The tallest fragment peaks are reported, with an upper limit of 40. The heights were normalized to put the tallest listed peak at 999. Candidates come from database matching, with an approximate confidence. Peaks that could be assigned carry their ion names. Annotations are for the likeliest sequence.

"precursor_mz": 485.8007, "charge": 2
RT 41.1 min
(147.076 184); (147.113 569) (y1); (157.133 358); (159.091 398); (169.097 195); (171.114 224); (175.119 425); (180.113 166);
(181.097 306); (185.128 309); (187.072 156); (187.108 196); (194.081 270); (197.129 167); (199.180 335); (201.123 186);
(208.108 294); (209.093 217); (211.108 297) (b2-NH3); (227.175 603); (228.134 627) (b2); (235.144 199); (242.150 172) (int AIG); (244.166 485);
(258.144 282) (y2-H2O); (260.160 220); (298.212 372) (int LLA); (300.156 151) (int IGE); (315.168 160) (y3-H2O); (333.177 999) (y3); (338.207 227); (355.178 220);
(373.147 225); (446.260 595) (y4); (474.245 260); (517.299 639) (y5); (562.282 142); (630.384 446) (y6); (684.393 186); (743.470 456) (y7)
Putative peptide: VQLLAIGEK
Confidence: 0.99
PTMs: none | Molecular formula: C44H79N11O13 | Error: +1.0 ppm | Species: Madurella mycetomatis | Measured neutral mass: 969.587 Da | Order not shown by the fragments: V1-Q2, G7-E8

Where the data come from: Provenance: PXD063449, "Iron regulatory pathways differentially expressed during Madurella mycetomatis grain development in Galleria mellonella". The biological material was derived from Madurella mycetomatis. Sample details: strain: MM55; material: mycelia; treatment: iron limitation; time: 7 days; medium: iron-deplete yeast nitrogen base with glucose and glutamine, pH 6.5; extract: SDS lysate, FASP tryptic digest. The enzyme used for digestion was trypsin. MS2 spectra: HCD, acquired on Q Exactive.